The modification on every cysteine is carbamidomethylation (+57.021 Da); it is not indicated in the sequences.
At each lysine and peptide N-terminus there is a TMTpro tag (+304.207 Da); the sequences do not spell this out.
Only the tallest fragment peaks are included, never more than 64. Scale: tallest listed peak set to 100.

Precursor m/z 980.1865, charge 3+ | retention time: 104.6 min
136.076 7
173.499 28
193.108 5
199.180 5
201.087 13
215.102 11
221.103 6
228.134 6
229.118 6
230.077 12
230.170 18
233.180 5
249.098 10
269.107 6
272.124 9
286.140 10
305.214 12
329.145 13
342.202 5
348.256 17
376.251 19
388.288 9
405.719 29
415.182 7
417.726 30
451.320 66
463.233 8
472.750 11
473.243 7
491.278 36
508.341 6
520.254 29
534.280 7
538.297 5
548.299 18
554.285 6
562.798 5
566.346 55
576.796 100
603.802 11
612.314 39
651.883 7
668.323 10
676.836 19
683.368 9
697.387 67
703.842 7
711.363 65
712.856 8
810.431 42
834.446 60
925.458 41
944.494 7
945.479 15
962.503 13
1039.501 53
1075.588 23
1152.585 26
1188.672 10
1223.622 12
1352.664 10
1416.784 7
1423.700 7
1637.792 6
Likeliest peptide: ADGYVDNLAEAVDLLLQHMDK
Confidence: 0.99
Elemental formula: C117[13C]14H210N28[15N]4O41S
Bonds covered: 20 of 20
Measured neutral mass: 2937.538 Da
Order taken from the database: none
Peak assignments:
mz,ion
451.320,y1
566.346,y2
697.387,y3
834.446,y4
417.726,y4^2+
962.503,y5
1075.588,y6
538.297,y6^2+
1188.672,y7
1416.784,y9
376.251,b1
491.278,b2
548.299,b3
711.363,b4
810.431,b5
925.458,b6
1039.501,b7
1152.585,b8
1223.622,b9
1352.664,b10
1423.700,b11
1637.792,b13
944.494,y5-H2O
945.479,y5-NH3
472.750,y5-H2O^2+
473.243,y5-NH3^2+
348.256,a1
683.368,a4
201.087,int. AE
215.102,int. VD
228.134,int. NL
229.118,int. DL
230.077,int. DN
269.107,int. HM
272.124,int. AEA
286.140,int. AVD
329.145,int. VDN
342.202,int. DLL
415.182,int. EAVD
136.076,imm. Y
305.214,tag ion

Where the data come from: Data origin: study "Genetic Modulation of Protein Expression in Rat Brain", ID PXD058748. Species: Rattus norvegicus. Sample details: material: whole brain. The protein sample was treated with trypsin for digestion. Setup: Orbitrap Fusion, HCD.